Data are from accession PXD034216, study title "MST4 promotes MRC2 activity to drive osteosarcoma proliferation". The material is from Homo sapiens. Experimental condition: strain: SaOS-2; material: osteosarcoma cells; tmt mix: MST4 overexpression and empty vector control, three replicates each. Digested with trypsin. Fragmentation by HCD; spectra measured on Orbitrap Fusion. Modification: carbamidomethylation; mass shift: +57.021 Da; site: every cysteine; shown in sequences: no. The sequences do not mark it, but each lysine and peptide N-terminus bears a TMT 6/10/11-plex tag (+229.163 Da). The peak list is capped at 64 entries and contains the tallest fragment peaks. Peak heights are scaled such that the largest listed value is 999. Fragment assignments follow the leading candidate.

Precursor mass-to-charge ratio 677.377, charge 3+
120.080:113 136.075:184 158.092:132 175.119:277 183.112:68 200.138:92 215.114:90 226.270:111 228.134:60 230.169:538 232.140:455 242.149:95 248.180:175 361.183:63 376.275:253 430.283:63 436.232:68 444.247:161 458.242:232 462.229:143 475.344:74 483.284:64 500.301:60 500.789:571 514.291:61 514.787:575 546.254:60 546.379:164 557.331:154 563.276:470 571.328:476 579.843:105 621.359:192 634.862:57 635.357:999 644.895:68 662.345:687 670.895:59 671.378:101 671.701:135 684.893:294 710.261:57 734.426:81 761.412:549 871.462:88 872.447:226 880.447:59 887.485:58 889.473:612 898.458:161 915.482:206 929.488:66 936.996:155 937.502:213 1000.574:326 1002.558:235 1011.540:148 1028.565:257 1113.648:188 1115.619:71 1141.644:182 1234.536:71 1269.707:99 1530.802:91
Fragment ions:
m/z 158.092: y1-NH3
m/z 175.119: y1
m/z 200.138: QV-CO internal
m/z 215.114: y2-NH3
m/z 228.134: QV internal
m/z 230.169: whole tag
m/z 232.140: y2
m/z 242.149: b2-NH3++
m/z 361.183: y3
m/z 436.232: y8-H2O++
m/z 458.242: b7++
m/z 462.229: y4
m/z 483.284: b2-NH3
m/z 514.787: b8++
m/z 546.254: y5-NH3
m/z 563.276: y5
m/z 571.328: b9++
m/z 635.357: b10++
m/z 662.345: y6
m/z 671.378: parent-H2O+++
m/z 671.701: parent-NH3+++
m/z 684.893: b11++
m/z 734.426: b12++
m/z 761.412: y7
m/z 871.462: y8-H2O
m/z 872.447: y8-NH3
m/z 887.485: a7
m/z 889.473: y8
m/z 898.458: b7-NH3
m/z 915.482: b7
m/z 1000.574: a8
m/z 1002.558: y9
m/z 1011.540: b8-NH3
m/z 1028.565: b8
m/z 1113.648: a9
m/z 1141.644: b9
m/z 1269.707: b10
m/z 1530.802: y15
Top candidate: NRPSSGSLIQVVTTEGR
Assignment confidence: confident, 99%
Elemental formula: C82[13C]4H149N26[15N]O29 | Share of listed intensity explained: 74% | Cleavages seen: 11 of 16 | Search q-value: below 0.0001 | From protein: Dihydropteridine reductase (QDPR, P09417) | Order taken from the database: N1-R2, P3-S7